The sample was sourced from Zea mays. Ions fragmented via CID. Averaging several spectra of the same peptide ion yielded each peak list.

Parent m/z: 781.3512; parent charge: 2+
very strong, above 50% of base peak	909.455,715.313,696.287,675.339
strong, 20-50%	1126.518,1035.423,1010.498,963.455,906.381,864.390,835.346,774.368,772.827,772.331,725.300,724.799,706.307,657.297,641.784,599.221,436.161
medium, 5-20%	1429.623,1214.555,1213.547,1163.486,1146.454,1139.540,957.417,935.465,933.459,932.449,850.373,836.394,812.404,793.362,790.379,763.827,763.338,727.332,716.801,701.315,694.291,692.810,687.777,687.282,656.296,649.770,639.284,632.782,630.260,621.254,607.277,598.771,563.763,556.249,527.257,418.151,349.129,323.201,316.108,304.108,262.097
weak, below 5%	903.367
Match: LGPMQEAHVYSSEN (near certain, 99%)
Molecular formula: C66H100N18O24S
Monoisotopic mass: 1560.6879 Da
Intensity explained: 64%
Backbone bonds with an ion: 12 of 13
Order not shown by the fragments: P3-M4
Fragment ions: [(262.097, "y2"), (304.108, "int SSE"), (349.129, "y3"), (418.151, "y4-H2O"), (436.161, "y4"), (527.257, "b5"), (563.763, "b10++"), (599.221, "y5"), (607.277, "b11++"), (641.784, "b12-H2O++"), (656.296, "b6"), (687.282, "y12-H2O++"), (687.777, "y12-NH3++"), (694.291, "int PMQEAH"), (696.287, "y12++"), (706.307, "b13-H2O++"), (715.313, "b13++"), (724.799, "y13++"), (725.300, "y13++ isotope"), (727.332, "b7"), (772.331, "prec-H2O++"), (772.827, "prec-NH3++"), (835.346, "y7"), (836.394, "a8"), (864.390, "b8"), (906.381, "y8"), (935.465, "a9"), (963.455, "b9"), (1035.423, "y9"), (1126.518, "b10"), (1146.454, "y10-NH3"), (1163.486, "y10"), (1213.547, "b11"), (1214.555, "b11 isotope"), (1429.623, "b13")]